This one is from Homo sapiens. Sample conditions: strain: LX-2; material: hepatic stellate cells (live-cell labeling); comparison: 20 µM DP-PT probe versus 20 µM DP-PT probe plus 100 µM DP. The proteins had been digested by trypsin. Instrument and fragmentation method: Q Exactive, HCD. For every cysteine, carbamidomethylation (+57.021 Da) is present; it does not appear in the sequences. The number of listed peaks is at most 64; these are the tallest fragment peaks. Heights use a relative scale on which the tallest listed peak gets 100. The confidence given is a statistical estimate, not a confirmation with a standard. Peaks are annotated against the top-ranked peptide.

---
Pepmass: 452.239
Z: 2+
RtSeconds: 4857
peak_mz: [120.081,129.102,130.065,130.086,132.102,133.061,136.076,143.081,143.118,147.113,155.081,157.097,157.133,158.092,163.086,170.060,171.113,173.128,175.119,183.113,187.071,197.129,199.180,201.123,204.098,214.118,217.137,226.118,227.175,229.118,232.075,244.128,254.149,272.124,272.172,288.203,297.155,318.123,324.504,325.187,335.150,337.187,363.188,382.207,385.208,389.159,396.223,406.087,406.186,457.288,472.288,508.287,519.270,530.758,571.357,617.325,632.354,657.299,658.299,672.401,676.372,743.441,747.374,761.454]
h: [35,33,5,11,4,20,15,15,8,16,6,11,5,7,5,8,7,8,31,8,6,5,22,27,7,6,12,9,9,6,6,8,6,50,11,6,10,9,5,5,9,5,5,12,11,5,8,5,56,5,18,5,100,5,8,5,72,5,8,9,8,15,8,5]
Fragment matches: 158.092 -> y1-17, 175.119 -> y1, 199.180 -> int IL-28, 227.175 -> int IL, 232.075 -> int AC, 244.128 -> a2, 272.124 -> b2, 318.123 -> y2-17, 335.150 -> y2, 385.208 -> b3, 389.159 -> y3-17, 406.186 -> y3, 519.270 -> y4, 632.354 -> y5
Matches:
- [Carbamyl]-DILIACR, 85%
Mods: carbamylation on the N-terminus
Formula: C37H66N12O12S
Calculated monoisotopic mass: 902.4644 Da
Backbone bonds with an ion: 5 of 6
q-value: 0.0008
From protein: Leucine-rich PPR motif-containing protein, mitochondrial (LRPPRC, P42704)
Position in protein: 1038-1044
Measured neutral mass: 902.463 Da
Order not shown by the fragments: D1-I2